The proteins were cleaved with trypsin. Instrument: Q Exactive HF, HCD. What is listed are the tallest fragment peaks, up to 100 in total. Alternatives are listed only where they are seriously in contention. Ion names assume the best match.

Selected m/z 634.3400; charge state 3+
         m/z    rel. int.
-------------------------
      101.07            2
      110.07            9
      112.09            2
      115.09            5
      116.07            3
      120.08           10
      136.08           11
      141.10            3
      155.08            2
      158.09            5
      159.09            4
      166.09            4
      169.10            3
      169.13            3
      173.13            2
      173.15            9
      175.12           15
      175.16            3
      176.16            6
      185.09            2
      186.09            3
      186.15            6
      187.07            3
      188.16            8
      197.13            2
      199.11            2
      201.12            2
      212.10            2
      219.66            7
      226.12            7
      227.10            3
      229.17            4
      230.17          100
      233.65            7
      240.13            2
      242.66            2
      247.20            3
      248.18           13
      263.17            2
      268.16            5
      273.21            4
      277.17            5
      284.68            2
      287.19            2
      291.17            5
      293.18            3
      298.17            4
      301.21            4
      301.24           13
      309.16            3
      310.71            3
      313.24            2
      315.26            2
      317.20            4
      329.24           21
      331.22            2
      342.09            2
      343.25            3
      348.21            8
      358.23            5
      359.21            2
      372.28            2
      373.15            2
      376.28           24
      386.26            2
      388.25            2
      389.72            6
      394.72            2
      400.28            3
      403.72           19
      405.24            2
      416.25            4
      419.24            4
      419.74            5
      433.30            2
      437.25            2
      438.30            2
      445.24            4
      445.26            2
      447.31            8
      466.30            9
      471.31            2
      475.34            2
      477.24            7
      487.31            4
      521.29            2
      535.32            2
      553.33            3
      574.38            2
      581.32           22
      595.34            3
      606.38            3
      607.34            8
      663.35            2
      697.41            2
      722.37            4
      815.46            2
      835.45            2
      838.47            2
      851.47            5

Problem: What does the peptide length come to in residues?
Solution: It has 12 residues.

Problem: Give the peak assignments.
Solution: 376.28 = y1 | 447.31 = y2 | 607.34 = y3 | 722.37 = y4 | 835.45 = y5 | 329.24 = b1 | 466.30 = b2 | 233.65 = b2^2 | 581.32 = b3 | 291.17 = b3^2 | 403.72 = b5^2 | 477.24 = b6^2 | 394.72 = b5-H2O^2 | 301.24 = a1 | 438.30 = a2 | 553.33 = a3 | 373.15 = int PQM[Oxidation] | 101.07 = Imm-Q | 110.07 = Imm-H | 230.17 = tag ion

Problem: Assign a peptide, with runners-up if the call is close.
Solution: [TMT6plex]-VHDPQM[Oxidation]LLDC[Carbamidomethyl]AK[TMT6plex] (very strong)

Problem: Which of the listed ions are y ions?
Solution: y1, y2, y3, y4 and y5.